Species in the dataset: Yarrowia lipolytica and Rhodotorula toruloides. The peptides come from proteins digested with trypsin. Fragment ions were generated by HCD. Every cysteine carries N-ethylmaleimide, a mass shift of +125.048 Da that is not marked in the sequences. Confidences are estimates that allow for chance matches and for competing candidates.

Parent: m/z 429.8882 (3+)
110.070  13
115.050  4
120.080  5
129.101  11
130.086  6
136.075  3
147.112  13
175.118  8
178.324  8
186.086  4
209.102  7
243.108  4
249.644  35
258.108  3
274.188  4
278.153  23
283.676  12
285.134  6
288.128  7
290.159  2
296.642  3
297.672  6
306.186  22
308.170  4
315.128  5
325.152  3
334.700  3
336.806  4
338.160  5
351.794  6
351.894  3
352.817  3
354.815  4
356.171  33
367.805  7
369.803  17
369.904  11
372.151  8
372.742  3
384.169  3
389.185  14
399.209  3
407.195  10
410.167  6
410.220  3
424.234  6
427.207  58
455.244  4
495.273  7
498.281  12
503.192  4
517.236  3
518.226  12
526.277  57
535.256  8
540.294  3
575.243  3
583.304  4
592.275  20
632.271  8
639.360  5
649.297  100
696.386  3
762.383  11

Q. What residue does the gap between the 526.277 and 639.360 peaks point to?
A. Here the gap is 113.083, a match for leucine or isoleucine (L/I) with its residue mass of 113.084.

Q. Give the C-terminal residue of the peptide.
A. The residue is lysine (K).

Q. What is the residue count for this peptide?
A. The peptide has 12 residues.

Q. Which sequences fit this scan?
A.
  AFHAVLGGQEMK	99%

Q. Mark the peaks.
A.
110.070	imm(H)
115.050	int(GG)
120.080	imm(F)
129.101	y1-H2O
130.086	y1-NH3
147.112	y1
186.086	int(GQ)
209.102	int(HA)
243.108	int(GGQ)
258.108	int(QE)
278.153	y2
285.134	int(FH)
288.128	y5-NH3^2
296.642	y5^2
308.170	int(HAV)
315.128	int(GQE)
325.152	y6^2
338.160	b3-H2O
356.171	b3
372.151	int(GGQE)
389.185	y3-H2O
407.195	y3
427.207	b4
498.281	a5
518.226	y4-NH3
526.277	b5
535.256	y4
575.243	y5-NH3
592.275	y5
632.271	y6-NH3
639.360	b6
649.297	y6
696.386	b7
762.383	y7

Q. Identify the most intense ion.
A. Peak m/z 649.297 -> y6: the last 6 residues (GGQEMK), charge 1+.

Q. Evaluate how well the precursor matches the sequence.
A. Using the theoretical m/z of 429.8887, one obtains an error of -1.1 ppm.

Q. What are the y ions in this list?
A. y1, y2, y3, y4, y5, y6 and y7.